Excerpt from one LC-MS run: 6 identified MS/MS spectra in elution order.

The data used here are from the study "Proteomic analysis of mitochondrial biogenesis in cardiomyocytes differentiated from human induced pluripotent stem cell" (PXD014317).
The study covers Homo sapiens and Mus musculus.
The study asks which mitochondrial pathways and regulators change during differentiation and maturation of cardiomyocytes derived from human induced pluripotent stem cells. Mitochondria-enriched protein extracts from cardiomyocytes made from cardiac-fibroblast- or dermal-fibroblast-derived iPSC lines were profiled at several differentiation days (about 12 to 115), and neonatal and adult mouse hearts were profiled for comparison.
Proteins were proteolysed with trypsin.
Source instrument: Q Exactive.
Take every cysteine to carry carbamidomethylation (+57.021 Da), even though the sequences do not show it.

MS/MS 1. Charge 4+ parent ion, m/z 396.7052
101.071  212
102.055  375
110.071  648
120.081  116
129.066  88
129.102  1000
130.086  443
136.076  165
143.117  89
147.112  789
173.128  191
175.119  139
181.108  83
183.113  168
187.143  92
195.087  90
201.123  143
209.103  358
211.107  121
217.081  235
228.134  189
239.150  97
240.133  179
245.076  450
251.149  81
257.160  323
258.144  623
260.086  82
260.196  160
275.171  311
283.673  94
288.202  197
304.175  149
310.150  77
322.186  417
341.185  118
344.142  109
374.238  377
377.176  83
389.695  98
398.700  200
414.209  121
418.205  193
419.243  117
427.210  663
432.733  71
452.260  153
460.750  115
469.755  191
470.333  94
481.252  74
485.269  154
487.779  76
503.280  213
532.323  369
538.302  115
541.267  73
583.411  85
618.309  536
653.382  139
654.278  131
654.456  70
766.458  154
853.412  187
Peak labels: {"129.102": "y1-18", "147.112": "y1", "427.210": "b9^2", "110.071": "immonium H", "258.144": "y2-17", "618.309": "y5", "245.076": "int. DE", "130.086": "y1-17", "374.238": "y3", "102.055": "immonium E", "257.160": "b3", "275.171": "y2", "217.081": "int. DE-28", "503.280": "y4", "101.071": "immonium Q", "398.700": "b8^2", "418.205": "b9-18^2", "173.128": "int. SL-28", "228.134": "int. VQ", "853.412": "b9", "240.133": "b3-17", "183.113": "b2-17", "485.269": "y4-18", "201.123": "int. SL", "341.185": "b7^2", "120.081": "b3-18^2", "344.142": "int. DEV", "389.695": "b8-18^2", "239.150": "b3-18", "195.087": "int. GH", "260.086": "int. SDG", "481.252": "b5", "541.267": "b11^2"}
ID: AKGHSLSDGLDEVQK (99%)
Calculated monoisotopic mass: 1582.7951 Da; Taxon: Mus musculus; Residues whose order the peaks leave open: A1-G3, H4-S5, L6-S7

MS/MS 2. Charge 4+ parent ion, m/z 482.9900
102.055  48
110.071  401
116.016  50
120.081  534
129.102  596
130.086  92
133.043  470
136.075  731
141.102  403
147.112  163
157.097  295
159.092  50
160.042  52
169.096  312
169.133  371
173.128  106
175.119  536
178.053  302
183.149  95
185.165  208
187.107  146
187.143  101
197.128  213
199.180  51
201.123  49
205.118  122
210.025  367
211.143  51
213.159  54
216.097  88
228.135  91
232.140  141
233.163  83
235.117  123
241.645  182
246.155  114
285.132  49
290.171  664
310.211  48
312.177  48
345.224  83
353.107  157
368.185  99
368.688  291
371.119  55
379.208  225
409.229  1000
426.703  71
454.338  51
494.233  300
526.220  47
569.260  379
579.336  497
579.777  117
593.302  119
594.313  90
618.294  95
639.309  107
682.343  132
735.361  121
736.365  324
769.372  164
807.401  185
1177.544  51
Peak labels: {"409.229": "y3", "136.075": "immonium Y", "175.119": "y1", "120.081": "immonium F", "133.043": "immonium C(cam)", "141.102": "a2", "110.071": "immonium H", "569.260": "y4", "169.096": "b2", "769.372": "y6", "682.343": "y5", "205.118": "y3^2", "1177.544": "y10", "285.132": "y4^2", "312.177": "y2", "310.211": "int. PVI"}
ID: APVIFSHSSAYSLCPHR (99%)
Calculated monoisotopic mass: 1927.9363 Da; Taxon: Mus musculus; Residues whose order the peaks leave open: A1-P2, V3-H7, S8-Y11

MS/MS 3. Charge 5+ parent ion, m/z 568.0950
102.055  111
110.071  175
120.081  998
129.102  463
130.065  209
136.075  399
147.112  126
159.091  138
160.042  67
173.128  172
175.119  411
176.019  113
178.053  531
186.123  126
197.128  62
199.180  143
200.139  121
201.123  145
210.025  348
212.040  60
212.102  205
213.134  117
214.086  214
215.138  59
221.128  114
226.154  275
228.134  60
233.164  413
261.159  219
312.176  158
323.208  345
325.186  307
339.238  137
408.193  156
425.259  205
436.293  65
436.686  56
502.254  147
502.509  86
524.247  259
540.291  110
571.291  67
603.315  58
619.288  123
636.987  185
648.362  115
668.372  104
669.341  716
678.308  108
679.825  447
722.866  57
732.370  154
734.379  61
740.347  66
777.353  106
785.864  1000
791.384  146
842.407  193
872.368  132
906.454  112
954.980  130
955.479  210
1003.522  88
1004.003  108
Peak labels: {"785.864": "y13^2", "120.081": "immonium F", "669.341": "y17^3", "679.825": "y11^2", "233.164": "a2", "175.119": "y1", "323.208": "int. PPK", "325.186": "int. PNL", "226.154": "int. PK", "524.247": "y13^3", "261.159": "b2", "955.479": "y16^2 13C", "212.102": "int. PN", "425.259": "y3", "842.407": "y14^2", "636.987": "y16^3", "110.071": "immonium H", "312.176": "y2", "408.193": "b3", "732.370": "b6", "339.238": "int. PKI", "954.980": "y16^2", "619.288": "b5", "200.139": "int. NL-28", "213.134": "y3^2", "906.454": "y15^2", "102.055": "immonium E", "540.291": "y4", "777.353": "y13-17^2", "668.372": "b6-64", "436.293": "int. PPKI", "197.128": "int. VP", "228.134": "int. NL"}
ID: LFM(+15.99)PNLVPPKIPDGERVDFDDIHR (99%)
Calculated monoisotopic mass: 2835.4378 Da; Taxon: Mus musculus; Residues whose order the peaks leave open: L1-F2, P4-N5, P12-D13, G14-D20

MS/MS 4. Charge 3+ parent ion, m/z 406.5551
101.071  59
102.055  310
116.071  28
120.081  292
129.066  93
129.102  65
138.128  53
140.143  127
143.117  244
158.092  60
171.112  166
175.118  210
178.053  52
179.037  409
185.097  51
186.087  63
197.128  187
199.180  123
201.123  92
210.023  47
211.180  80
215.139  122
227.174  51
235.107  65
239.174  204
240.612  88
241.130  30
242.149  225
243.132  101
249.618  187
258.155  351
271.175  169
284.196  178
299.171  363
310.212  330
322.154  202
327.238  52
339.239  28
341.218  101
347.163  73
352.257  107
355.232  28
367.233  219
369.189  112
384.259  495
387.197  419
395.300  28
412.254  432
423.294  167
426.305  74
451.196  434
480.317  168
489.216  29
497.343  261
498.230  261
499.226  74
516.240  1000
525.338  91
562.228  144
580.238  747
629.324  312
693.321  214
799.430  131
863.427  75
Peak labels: {"516.240": "y4-64", "580.238": "y4", "384.259": "a5", "451.196": "y3", "412.254": "b5", "387.197": "y3-64", "258.155": "y2-64", "629.324": "y5-64", "102.055": "immonium E", "497.343": "a6", "242.149": "b3", "693.321": "y5", "175.118": "y1", "322.154": "y2", "284.196": "int. GLL", "562.228": "y4-18", "799.430": "y7-64", "341.218": "int. GLLG", "129.066": "b2", "525.338": "b6", "863.427": "y7", "347.163": "y5^2", "158.092": "y1-17", "101.071": "a2", "327.238": "a4", "355.232": "b4"}
ID: AGLLGLLEEM(+15.99)R (99%)
Calculated monoisotopic mass: 1216.6486 Da; Residues whose order the peaks leave open: A1-G2

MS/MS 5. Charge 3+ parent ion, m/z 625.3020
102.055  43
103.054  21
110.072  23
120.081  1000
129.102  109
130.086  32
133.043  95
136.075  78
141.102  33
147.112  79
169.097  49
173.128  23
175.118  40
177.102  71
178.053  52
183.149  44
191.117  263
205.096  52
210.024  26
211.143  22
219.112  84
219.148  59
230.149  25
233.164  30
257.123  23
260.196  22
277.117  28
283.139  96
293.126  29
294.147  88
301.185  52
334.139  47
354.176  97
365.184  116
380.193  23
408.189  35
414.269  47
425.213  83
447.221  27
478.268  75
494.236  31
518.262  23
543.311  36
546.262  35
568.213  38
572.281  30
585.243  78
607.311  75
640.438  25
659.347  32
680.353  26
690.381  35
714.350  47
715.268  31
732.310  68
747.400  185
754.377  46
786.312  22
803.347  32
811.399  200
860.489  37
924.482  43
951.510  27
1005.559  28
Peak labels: {"120.081": "immonium F", "191.117": "a2", "811.399": "y7", "747.400": "y7-64", "365.184": "y3", "129.102": "y1-18", "354.176": "int. PANA", "283.139": "int. PAN", "133.043": "immonium C(cam)", "294.147": "y2", "219.112": "b2", "425.213": "int. PANAA", "147.112": "y1", "585.243": "int. PANAAC", "478.268": "y4", "607.311": "y5", "177.102": "int. GF-28", "301.185": "y3-64", "205.096": "int. GF", "169.097": "int. PA", "334.139": "int. GFE", "414.269": "y4-64", "754.377": "y6", "102.055": "immonium E", "924.482": "y8", "860.489": "y8-64", "543.311": "y5-64", "690.381": "y6-64", "141.102": "int. PA-28", "130.086": "y1-17", "803.347": "b8", "572.281": "b6", "277.117": "int. FE", "447.221": "int. LGFE", "230.149": "y2-64", "257.123": "int. ANA"}
ID: AFPANAACFLGFEIAM(+15.99)K (99%)
Calculated monoisotopic mass: 1872.8903 Da; Taxon: Mus musculus; Residues whose order the peaks leave open: A1-F2, P3-A6, A7-C8

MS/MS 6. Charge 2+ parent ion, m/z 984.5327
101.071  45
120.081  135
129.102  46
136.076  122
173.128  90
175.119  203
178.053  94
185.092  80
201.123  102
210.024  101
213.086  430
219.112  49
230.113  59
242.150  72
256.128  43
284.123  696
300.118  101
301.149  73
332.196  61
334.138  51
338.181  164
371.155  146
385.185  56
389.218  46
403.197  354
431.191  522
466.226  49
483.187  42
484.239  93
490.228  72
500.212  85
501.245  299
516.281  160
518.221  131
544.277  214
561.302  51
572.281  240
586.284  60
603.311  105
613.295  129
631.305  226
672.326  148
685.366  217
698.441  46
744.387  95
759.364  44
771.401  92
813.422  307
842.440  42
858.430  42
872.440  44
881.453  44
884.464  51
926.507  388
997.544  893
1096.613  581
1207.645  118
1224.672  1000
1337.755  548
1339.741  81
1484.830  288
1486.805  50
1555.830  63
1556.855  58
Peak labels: {"1224.672": "y10", "997.544": "y8", "284.123": "int. PDA", "1096.613": "y9", "1337.755": "y11", "431.191": "int. PDAF", "213.086": "int. PD", "926.507": "y7", "813.422": "y6", "501.245": "y3", "1484.830": "y12", "572.281": "y4", "631.305": "b6", "685.366": "y5", "544.277": "int. PDAFI", "175.119": "y1", "338.181": "y2", "371.155": "int. SPDA", "120.081": "immonium F", "613.295": "b6-18", "136.076": "immonium Y", "1207.645": "y10-17", "603.311": "a6", "201.123": "b2", "300.118": "int. SPD", "744.387": "b7", "484.239": "b5", "173.128": "a2", "185.092": "int. SP", "242.150": "int. IQ", "332.196": "int. AFI", "884.464": "y15^2", "334.138": "int. DAF", "219.112": "int. AF", "466.226": "b5-18", "389.218": "int. FIQ", "101.071": "immonium Q", "872.440": "b8"}
ID: LSPDAFIQVALQLAYYR (99%)
Calculated monoisotopic mass: 1967.0516 Da; Taxon: Mus musculus; Residues whose order the peaks leave open: L1-S2, P3-A5